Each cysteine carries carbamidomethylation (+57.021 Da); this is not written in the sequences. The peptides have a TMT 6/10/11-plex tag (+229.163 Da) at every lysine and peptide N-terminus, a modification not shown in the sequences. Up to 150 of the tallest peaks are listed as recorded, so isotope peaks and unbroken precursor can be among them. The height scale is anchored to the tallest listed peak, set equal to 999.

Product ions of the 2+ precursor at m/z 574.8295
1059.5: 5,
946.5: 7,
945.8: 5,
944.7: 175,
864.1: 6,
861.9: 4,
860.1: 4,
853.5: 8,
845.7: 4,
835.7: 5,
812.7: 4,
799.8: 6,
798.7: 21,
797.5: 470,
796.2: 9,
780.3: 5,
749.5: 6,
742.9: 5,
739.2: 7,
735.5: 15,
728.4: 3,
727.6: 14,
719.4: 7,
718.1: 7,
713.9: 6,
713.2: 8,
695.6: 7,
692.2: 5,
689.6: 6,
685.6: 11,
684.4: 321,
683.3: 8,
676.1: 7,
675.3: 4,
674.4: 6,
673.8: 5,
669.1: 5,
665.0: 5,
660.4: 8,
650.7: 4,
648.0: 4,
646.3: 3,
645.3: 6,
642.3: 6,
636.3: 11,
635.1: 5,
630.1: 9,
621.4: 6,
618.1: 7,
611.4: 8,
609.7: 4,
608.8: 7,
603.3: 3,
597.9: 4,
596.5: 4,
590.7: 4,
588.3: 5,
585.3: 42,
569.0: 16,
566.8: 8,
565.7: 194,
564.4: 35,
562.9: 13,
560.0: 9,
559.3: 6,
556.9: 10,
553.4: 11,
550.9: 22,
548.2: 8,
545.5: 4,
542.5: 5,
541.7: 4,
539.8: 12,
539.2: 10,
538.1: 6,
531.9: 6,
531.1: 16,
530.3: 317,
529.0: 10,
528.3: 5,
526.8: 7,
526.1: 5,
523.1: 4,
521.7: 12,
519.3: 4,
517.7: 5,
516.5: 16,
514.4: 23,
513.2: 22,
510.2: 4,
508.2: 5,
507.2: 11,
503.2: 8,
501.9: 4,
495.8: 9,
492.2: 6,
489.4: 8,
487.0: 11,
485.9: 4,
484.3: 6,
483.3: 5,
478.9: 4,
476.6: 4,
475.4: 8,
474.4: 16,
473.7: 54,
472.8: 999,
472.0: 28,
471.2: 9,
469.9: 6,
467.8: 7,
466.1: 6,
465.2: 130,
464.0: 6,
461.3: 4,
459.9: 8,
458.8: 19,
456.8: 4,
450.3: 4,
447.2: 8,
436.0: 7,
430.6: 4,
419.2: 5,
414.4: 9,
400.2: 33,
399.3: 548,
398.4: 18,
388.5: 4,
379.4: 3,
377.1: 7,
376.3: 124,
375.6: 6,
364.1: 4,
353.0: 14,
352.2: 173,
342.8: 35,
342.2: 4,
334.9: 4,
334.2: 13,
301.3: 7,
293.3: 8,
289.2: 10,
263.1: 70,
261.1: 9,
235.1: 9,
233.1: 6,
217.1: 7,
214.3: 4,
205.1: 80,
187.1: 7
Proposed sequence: AVNAVLFDA [very high, 99%]
Modifications: only the fixed ones
Calculated mass: 1147.6440 Da
Explained intensity: 35%
Observed mass: 1147.644 Da
Stretches of unproven order: A1-N3, D8-A9
Marked peaks:
y2	205.1
y3	352.2
y4	465.2
y5	564.4
b3	514.4
b4	585.3
b5	684.4
b6	797.5
b7	944.7
prec-H2O++	565.7
y4 isotope	466.1
b5 isotope	685.6
b7 isotope	945.8

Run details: Biological source: Paratrimastix pyriformis. Recorded for this sample: material: cells; tmt channels: differential centrifugation subcellular fractions (LOPIT). Digestion was done with trypsin. Acquisition: CID on Orbitrap Fusion. Fragment tolerance: 0.5 m/z.